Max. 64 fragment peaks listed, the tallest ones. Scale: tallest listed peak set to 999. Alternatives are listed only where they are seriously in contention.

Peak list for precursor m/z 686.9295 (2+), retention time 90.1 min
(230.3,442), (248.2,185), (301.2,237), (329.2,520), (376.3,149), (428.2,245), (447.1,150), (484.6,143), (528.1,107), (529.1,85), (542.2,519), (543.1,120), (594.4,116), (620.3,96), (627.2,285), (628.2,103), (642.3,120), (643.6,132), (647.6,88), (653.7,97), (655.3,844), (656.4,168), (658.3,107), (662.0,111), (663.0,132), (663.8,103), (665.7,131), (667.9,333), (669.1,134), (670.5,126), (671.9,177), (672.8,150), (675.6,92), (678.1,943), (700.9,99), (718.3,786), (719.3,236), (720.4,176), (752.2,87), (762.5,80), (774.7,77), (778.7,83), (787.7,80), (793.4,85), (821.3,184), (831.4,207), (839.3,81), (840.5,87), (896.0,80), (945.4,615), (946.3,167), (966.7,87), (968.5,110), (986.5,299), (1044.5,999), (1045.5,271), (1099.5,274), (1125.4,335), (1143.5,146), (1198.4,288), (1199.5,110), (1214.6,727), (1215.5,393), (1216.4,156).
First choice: (tmt)-VVNIPSFIVR (99%)
Modifications: a TMT 6/10/11-plex tag on the N-terminus
Chemical formula: C62[13C]4H110N15[15N]O15
Calculated mass: 1371.8441 Da
Mass error: +0.2 ppm
Explained intensity: 53%
Backbone bonds with an ion: 7 of 9
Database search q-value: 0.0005
Measured neutral mass: 1371.844 Da
Peptide ends: one end was not made by the enzyme
Order not fixed by the main ion series: P5-S6, V9-R10
Annotated peaks: {"b1": 329.2, "b2": 428.2, "b3": 542.2, "b3 isotope": 543.1, "a4": 627.2, "b4": 655.3, "b4 isotope": 656.4, "p-18^2": 678.1, "y6": 718.3, "y6 isotope": 719.3, "b6-18": 821.3, "y7": 831.4, "b6": 839.3, "y8": 945.4, "y8 isotope": 946.3, "b7-18": 968.5, "b7": 986.5, "y9": 1044.5, "y9 isotope": 1045.5, "b8": 1099.5}

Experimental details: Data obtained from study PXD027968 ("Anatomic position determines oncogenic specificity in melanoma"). Species sampled: Homo sapiens. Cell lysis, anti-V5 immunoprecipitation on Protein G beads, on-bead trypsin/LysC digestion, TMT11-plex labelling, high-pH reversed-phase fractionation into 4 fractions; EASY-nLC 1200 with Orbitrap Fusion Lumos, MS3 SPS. The sample: strain: WM3918; material: melanoma cells; genotype: CRKL overexpression; extract: anti-V5 immunoprecipitation; multiplexed groups: V5-tagged CRKL bait (6 replicates) and untagged CRKL control (5 replicates). Proteolytic enzyme: trypsin. Fragment spectra were generated by CID and measured on Orbitrap Fusion Lumos. Low-resolution MS/MS; allow 0.5 m/z on fragment masses.